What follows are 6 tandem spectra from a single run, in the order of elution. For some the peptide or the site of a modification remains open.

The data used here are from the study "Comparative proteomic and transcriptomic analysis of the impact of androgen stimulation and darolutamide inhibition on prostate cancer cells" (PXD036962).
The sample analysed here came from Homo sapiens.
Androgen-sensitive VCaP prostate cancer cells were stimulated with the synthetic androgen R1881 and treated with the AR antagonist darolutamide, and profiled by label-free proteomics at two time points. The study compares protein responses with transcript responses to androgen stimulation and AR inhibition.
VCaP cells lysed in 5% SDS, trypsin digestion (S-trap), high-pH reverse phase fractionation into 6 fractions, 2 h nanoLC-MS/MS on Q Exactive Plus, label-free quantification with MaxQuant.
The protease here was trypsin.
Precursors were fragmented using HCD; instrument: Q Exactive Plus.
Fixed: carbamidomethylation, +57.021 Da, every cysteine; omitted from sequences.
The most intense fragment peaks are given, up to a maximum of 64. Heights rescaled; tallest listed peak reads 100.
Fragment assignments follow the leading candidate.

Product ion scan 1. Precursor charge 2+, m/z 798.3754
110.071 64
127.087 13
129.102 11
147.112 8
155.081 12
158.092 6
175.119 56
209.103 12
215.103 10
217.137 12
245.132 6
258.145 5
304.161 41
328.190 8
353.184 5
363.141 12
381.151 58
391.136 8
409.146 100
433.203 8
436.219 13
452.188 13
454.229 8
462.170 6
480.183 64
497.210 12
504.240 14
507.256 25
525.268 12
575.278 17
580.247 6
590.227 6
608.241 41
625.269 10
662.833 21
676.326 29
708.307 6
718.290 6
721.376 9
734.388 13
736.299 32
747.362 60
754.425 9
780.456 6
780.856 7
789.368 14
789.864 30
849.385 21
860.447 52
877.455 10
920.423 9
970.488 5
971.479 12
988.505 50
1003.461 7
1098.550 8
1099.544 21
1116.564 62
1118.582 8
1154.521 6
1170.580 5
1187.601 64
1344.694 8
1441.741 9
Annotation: 175.119 (y1 +R) | 304.161 (y2 +E) | 433.203 (y3 +E) | 504.240 (y4 +A) | 575.278 (y5 +A) | 676.326 (y6 +T) | 747.362 (y7 +A) | 860.447 (y8 +L) | 988.505 (y9 +Q) | 1116.564 (y10 +Q) | 1187.601 (y11 +A) | 662.833 (y12^2 +H) | 409.146 (b3 +[+27.9949]-QDH) | 480.183 (b4 +A) | 608.241 (b5 +Q) | 736.299 (b6 +Q) | 849.385 (b7 +L) | 920.423 (b8 +A) | 158.092 (y1-17) | 970.488 (y9-18) | 971.479 (y9-17) | 1098.550 (y10-18) | 1099.544 (y10-17) | 1170.580 (y11-17) | 391.136 (b3-18) | 462.170 (b4-18) | 590.227 (b5-18) | 718.290 (b6-18) | 1003.461 (b9-18) | 381.151 (a3) | 452.188 (a4) | 580.247 (a5) | 708.307 (a6) | 789.368 (precursor-18^2) | 789.864 (precursor-17^2) | 209.103 (internal HA) | 110.071 (imm. H)
Peptide call: [+27.9949]-QDHAQQLATAAEER (prob. 90%)
Modified residues: formylation on the N-terminus
Bond coverage: 12 of 13
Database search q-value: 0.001
From protein: Nuclear mitotic apparatus protein 1 (NUMA1, Q14980)
Organism: Homo sapiens
Stretches of unproven order: Q1-D2

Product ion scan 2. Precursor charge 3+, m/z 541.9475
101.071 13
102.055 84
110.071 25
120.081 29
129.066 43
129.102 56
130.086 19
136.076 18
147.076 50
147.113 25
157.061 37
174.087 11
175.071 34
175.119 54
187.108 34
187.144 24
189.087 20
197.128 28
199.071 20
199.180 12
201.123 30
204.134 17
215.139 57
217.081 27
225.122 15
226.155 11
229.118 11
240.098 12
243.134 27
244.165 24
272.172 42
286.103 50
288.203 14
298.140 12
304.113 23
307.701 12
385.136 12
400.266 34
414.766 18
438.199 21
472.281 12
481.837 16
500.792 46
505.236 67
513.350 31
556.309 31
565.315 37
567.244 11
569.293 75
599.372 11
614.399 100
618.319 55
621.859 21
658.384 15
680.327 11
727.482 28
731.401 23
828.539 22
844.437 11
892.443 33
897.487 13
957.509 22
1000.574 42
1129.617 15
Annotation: 175.119 (y1 +R) | 505.236 (y4 +SNE) | 618.319 (y5 +L) | 731.401 (y6 +I) | 957.509 (y8 +PE) | 226.155 (b2 +KP) | 569.293 (b5 +EDV) | 892.443 (b8 +PPE) | 102.055 (imm. E)
Peptide call: KPEDVPPEILSNER isolated at M+1 (prob. 90%)
Modified residues: none
Bond coverage: 7 of 13
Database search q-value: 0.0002
From protein: A-kinase anchor protein 9 (AKAP9, Q99996)
Organism: Homo sapiens
Stretches of unproven order: K1-P2, E3-V5, P7-E8, S11-E13

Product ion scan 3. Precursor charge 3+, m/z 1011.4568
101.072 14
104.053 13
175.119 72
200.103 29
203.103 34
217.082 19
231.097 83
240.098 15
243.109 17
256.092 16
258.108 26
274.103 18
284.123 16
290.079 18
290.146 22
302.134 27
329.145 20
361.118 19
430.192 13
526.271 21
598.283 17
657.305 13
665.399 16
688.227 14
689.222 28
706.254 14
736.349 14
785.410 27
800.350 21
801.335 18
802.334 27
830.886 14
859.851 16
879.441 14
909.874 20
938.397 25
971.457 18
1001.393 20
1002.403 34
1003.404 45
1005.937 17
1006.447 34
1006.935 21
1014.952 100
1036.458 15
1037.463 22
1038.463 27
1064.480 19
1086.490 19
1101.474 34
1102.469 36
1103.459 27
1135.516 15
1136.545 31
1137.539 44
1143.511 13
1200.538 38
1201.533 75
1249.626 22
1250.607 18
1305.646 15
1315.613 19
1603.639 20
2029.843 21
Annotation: 175.119 (y1 +R) | 290.146 (y2 +D) | 526.271 (y4 +HV) | 657.305 (y5 +M) | 785.410 (y6 +K) | 971.457 (y8 +AD) | 1086.490 (y9 +D) | 1201.533 (y10 +D) | 1603.639 (y14) | 802.334 (y14^2) | 909.874 (y16^2 +TN) | 1014.952 (y18^2 +PL) | 1064.480 (y19^2 +V) | 1143.511 (y21^2 +SA) | 231.097 (b2 +TE) | 302.134 (b3 +A) | 430.192 (b4 +Q) | 1005.937 (y18-18^2) | 1006.447 (y18-17^2) | 284.123 (b3-18) | 203.103 (a2) | 200.103 (internal AQ) | 217.082 (internal DT) | 256.092 (internal DSA-18) | 274.103 (internal DSA) | 329.145 (internal EAQ) | 598.283 (internal PLTNGD) | 101.072 (imm. Q) | 104.053 (imm. M)
Peptide call: TEAQSLDSAVPLTNGDTEDDADKMHVDR isolated at M+2 (prob. 98%)
Modified residues: none
Bond coverage: 16 of 27
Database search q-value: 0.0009
From protein: Ankyrin repeat domain-containing protein 10 (ANKRD10, Q9NXR5)
Organism: Homo sapiens
Stretches of unproven order: T1-E2, S5-D7, S8-A9, P11-L12, T13-N14, G15-E18, A21-D22, H25-V26

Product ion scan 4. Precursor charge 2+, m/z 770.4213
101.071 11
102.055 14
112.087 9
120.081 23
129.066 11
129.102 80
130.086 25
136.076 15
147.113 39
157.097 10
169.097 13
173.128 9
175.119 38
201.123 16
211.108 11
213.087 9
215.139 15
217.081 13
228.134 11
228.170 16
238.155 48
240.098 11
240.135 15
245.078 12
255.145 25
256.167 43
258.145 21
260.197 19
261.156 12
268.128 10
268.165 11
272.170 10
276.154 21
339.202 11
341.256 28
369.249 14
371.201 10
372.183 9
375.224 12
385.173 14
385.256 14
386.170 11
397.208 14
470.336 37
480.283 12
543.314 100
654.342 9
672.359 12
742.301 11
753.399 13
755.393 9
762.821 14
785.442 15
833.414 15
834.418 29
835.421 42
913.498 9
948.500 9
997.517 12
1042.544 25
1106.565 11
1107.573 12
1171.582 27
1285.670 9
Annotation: 147.113 (y1 +K) | 276.154 (y2 +E) | 375.224 (y3 +V) | 543.314 (y5 +PA) | 672.359 (y6 +E) | 785.442 (y7 +L) | 913.498 (y8 +Q) | 1042.544 (y9 +E) | 1171.582 (y10 +E) | 157.097 (b1 +[+27.9949]-K) | 256.167 (b2 +V) | 369.249 (b3 +I) | 755.393 (b6 +EEQ) | 997.517 (b8 +LE) | 130.086 (y1-17) | 258.145 (y2-18) | 654.342 (y6-18) | 238.155 (b2-18) | 480.283 (b4-18) | 129.102 (a1) | 228.170 (a2) | 341.256 (a3) | 169.097 (internal PA) | 268.165 (internal PAV) | 397.208 (internal EPAV) | 101.071 (imm. Q) | 102.055 (imm. E)
Peptide call: [+27.9949]-KVIEEQLEPAVEK (prob. 80%) / K[+27.9949]VIEEQLEPAVEK (prob. 5%)
Too few site-determining ions to place the modification firmly.
From protein: Leucine-rich PPR motif-containing protein, mitochondrial (LRPPRC, P42704)
Organism: Homo sapiens

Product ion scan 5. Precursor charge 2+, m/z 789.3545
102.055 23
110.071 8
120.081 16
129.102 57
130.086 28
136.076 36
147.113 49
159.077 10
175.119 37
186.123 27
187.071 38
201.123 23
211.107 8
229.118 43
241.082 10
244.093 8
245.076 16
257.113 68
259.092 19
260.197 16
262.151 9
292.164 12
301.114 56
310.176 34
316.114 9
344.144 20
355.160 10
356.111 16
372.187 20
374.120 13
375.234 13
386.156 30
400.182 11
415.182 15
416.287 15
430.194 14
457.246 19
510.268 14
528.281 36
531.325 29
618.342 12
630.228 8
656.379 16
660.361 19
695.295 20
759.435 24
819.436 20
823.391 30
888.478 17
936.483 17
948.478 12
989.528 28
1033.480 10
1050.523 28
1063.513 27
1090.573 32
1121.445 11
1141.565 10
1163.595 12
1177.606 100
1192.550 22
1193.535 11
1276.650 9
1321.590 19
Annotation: 147.113 (y1 +K) | 310.176 (y2 +Y) | 457.246 (y3 +F) | 528.281 (y4 +A) | 656.379 (y5 +K) | 819.436 (y6 +Y) | 948.478 (y7 +E) | 1063.513 (y8 +D) | 1192.550 (y9 +E) | 1321.590 (y10 +E) | 257.113 (b2 +[+27.9949]-EV) | 386.156 (b3 +E) | 630.228 (b5 +ED) | 1121.445 (b9) | 129.102 (y1-18) | 130.086 (y1-17) | 292.164 (y2-18) | 510.268 (y4-18) | 229.118 (a2) | 356.111 (internal EED-18) | 374.120 (internal EED) | 102.055 (imm. E) | 120.081 (imm. F) | 136.076 (imm. Y)
Peptide call: [+27.9949]-EVEEDEYKAFYK (prob. 85%)
Modified residues: formylation on the N-terminus
Bond coverage: 10 of 11
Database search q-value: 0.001
From protein: Endoplasmin (HSP90B1, P14625)
Organism: Homo sapiens
Stretches of unproven order: E1-V2

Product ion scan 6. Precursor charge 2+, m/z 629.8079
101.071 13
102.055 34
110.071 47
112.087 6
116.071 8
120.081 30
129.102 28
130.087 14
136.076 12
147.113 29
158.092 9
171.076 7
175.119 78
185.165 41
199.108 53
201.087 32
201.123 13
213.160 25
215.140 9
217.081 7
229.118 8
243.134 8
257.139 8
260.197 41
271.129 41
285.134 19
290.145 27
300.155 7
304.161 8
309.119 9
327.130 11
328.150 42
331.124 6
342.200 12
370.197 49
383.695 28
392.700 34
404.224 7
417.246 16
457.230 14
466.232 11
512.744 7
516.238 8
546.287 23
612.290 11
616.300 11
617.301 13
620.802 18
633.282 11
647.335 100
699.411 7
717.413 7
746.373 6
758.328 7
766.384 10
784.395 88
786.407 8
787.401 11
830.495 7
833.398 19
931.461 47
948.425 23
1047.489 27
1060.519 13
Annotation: 175.119 (y1 +R) | 304.161 (y2 +E) | 417.246 (y3 +L) | 546.287 (y4 +E) | 647.335 (y5 +T) | 784.395 (y6 +H) | 392.700 (y6^2) | 931.461 (y7 +F) | 466.232 (y7^2) | 199.108 (b2 +[+27.9949]-VA) | 328.150 (b3 +E) | 158.092 (y1-17) | 766.384 (y6-18) | 383.695 (y6-18^2) | 457.230 (y7-18^2) | 300.155 (a3) | 620.802 (precursor-18^2) | 201.087 (internal AE) | 215.140 (internal EL-28) | 243.134 (internal EL) | 257.139 (internal FH-28) | 285.134 (internal FH) | 102.055 (imm. E) | 110.071 (imm. H) | 112.087 (imm. R-17) | 120.081 (imm. F)
Peptide call: [+27.9949]-VAEFHTELER (prob. 90%)
Modified residues: formylation on the N-terminus
Bond coverage: 8 of 9
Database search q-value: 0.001
From protein: 26S proteasome non-ATPase regulatory subunit 8 (PSMD8, P48556)
Organism: Homo sapiens
Stretches of unproven order: V1-A2